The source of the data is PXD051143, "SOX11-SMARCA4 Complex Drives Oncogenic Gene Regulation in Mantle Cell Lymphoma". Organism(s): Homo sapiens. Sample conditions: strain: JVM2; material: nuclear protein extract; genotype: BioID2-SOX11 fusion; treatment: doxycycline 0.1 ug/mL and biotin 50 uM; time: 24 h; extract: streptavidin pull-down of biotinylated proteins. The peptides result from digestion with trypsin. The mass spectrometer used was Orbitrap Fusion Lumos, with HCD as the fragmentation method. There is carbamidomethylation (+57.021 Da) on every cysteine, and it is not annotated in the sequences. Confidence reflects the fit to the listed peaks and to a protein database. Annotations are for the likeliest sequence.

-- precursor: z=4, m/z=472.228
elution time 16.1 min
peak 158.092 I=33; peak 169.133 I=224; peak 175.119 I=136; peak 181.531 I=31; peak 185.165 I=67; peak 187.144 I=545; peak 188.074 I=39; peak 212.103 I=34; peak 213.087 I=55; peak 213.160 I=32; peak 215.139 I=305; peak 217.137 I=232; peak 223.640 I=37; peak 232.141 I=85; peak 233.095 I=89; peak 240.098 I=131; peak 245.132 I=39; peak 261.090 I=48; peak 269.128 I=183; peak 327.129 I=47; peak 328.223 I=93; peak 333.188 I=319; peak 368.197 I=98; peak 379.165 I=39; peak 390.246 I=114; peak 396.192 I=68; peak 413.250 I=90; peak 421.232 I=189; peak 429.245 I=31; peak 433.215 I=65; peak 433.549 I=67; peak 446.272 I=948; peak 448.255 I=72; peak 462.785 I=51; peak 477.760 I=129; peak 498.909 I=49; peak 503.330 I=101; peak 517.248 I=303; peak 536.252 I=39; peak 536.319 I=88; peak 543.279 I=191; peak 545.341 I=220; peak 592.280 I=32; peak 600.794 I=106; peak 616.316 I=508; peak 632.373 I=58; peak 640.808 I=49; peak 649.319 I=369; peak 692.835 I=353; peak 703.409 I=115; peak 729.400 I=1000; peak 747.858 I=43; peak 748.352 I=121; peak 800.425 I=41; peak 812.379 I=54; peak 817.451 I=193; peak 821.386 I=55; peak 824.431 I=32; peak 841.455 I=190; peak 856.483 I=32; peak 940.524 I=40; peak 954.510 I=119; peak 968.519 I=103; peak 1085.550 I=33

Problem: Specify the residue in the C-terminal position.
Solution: Arginine [R].

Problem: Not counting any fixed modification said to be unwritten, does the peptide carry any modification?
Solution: No modification to report.

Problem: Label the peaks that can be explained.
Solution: y1+ +R (175.119), y3+ +SK (390.246), y4+ +I (503.330), y5+ +E (632.373), y6+ +A (703.409), y7+ +N (817.451), y8+ +H (954.510), y8++ (477.760), y9+ +M (1085.550), y9++ (543.279), y10++ +D (600.794), y11++ +P (649.319), y11+++ (433.215), y12++ +S (692.835), y14++ +EQ (821.386), b2+ +IM (245.132), y1-NH3+ (158.092), y7-NH3+ (800.425), y10-NH3++ (592.280), y11-NH3++ (640.808), y13-H2O++ (747.858), y13-NH3++ (748.352), y14-H2O++ (812.379), a2+ (217.137), y11+++ isotope (433.549)

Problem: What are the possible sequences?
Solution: IMEQSPDMHNAEISKR
How sure: firm, 99%
Likely also present: TLLVNNNR/2 at m/z 472.27, with b2+ (215.139), b3+ (328.223), y4+ (517.248), y5+ (616.316), y6+ (729.400)